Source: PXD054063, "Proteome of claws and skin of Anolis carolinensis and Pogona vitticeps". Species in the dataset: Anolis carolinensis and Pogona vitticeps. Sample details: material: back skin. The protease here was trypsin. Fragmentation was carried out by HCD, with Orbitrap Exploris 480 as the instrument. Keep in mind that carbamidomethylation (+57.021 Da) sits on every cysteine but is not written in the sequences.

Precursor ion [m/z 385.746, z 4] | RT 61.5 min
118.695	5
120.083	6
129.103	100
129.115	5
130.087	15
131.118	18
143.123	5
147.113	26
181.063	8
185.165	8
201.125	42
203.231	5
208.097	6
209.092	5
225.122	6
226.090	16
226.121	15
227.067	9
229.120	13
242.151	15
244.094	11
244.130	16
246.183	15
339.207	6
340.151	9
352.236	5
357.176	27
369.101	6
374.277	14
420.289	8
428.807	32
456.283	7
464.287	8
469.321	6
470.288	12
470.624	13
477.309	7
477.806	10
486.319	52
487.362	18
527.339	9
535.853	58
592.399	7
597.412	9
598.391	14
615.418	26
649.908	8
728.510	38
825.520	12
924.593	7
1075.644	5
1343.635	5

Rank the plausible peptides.
1. LQDLVDKLQLKVK [99%]

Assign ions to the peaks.
- y1-H2O+, 129.103
- y1-NH3+, 130.087
- y1+, 147.113
- internal DL-CO, 201.125
- b2-NH3+, 225.122
- internal DL, 229.120
- b2+, 242.151
- internal QD, 244.094
- internal DK, 244.130
- y2+, 246.183
- b3-NH3+, 340.151
- b3+, 357.176
- y3+, 374.277
- y7-NH3++, 420.289
- y7++, 428.807
- internal LVDK, 456.283
- y8-H2O++, 477.309
- y8-NH3++, 477.806
- y8++, 486.319
- y4+, 487.362
- y9-NH3++, 527.339
- y9++, 535.853
- y10++, 592.399
- y5-NH3+, 598.391
- y5+, 615.418
- y11++, 649.908
- y6+, 728.510